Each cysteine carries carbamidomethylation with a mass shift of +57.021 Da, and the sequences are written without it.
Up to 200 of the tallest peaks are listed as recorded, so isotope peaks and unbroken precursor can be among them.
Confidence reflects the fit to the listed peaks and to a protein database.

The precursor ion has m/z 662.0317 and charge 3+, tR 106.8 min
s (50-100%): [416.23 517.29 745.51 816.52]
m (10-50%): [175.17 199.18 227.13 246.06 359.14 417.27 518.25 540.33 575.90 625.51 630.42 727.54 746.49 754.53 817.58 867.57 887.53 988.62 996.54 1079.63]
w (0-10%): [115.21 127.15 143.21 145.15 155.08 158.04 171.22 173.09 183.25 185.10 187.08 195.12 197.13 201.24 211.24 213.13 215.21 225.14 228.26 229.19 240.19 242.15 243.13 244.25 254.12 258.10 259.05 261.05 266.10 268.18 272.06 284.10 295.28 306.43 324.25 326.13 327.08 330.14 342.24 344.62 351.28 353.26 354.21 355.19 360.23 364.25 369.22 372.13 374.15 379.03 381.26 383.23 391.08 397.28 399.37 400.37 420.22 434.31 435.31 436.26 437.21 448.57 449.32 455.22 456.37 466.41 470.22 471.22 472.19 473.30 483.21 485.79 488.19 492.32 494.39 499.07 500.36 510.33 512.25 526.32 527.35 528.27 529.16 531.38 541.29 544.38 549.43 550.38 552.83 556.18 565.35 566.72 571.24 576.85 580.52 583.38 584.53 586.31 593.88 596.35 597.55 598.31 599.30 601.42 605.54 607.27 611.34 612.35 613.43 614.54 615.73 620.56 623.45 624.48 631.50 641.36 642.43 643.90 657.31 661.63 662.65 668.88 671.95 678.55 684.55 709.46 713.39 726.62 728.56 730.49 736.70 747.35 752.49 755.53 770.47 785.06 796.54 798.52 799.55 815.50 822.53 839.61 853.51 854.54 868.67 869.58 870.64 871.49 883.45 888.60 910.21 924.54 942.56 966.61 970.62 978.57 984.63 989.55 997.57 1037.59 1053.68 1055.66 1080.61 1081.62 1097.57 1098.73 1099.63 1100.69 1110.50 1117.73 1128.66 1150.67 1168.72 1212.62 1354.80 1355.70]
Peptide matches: {"LLGPLMEIETAADLTGLAR": "99%"}
PTMs: none
Share of listed intensity explained: 61%
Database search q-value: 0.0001
Explained peaks: 175.17 y1 | 246.06 y2 | 359.14 y3 | 416.23 y4 | 517.29 y5 | 630.42 y6 | 745.51 y7 | 816.52 y8 | 887.53 y9 | 988.62 y10 | 1117.73 y11 | 227.13 b2 | 284.10 b3 | 381.26 b4 | 494.39 b5 | 625.51 b6 | 754.53 b7 | 867.57 b8 | 996.54 b9 | 1097.57 b10 | 549.43 b10++ | 1168.72 b11 | 1354.80 b13 | 399.37 y4-NH3 | 727.54 y7-H2O | 798.52 y8-H2O | 1079.63 b10-H2O | 540.33 b10-H2O++ | 575.90 b11-H2O++ | 199.18 a2 | 360.23 y3 isotope | 400.37 y4-NH3 isotope | 417.27 y4 isotope | 518.25 y5 isotope | 631.50 y6 isotope | 728.56 y7-H2O isotope | 746.49 y7 isotope | 755.53 b7 isotope | 799.55 y8-H2O isotope | 817.58 y8 isotope | 868.67 b8 isotope | 888.60 y9 isotope | 989.55 y10 isotope | 997.57 b9 isotope | 1080.61 b10-H2O isotope | 1098.73 b10 isotope | 1355.70 b13 isotope

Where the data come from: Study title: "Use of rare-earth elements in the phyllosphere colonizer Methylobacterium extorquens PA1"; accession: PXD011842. The analysed material came from Methylorubrum extorquens PA1. Experimental condition: strain: PA1; material: bacterial cells. Digestion enzyme: trypsin. The spectra come from Orbitrap Fusion, and fragmentation was by HCD. The fragment scans are low resolution (about ±0.5 m/z).